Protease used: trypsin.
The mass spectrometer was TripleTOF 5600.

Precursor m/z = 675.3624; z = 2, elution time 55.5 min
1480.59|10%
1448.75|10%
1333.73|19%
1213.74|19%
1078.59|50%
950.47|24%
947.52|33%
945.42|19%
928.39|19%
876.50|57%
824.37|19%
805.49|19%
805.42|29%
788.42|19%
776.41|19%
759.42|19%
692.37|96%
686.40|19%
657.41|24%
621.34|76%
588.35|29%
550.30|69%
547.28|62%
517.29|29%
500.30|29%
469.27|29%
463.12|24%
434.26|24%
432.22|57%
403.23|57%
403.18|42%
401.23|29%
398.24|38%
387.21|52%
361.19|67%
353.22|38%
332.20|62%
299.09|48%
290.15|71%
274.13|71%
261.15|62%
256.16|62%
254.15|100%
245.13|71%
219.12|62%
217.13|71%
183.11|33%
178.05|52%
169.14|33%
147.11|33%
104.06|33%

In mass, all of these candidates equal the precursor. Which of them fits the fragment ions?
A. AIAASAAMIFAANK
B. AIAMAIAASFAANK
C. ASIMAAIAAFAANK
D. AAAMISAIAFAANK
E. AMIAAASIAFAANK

The answer is ASIMAAIAAFAANK, option C. Compare the matched b and y ions: 7 for A, 8 for B, 10 for C, 7 for D and 8 for E.

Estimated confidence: 99%
Matched peaks:
y1: 147.11
b3-H2O: 254.15
y2: 261.15
internal AAF: 290.15
y3: 332.20
internal AAFA: 361.19
y4: 403.23
y5: 550.30
y6: 621.34
y7: 692.37
y8-NH3: 788.42
y9: 876.50
b10: 947.52
y11: 1078.59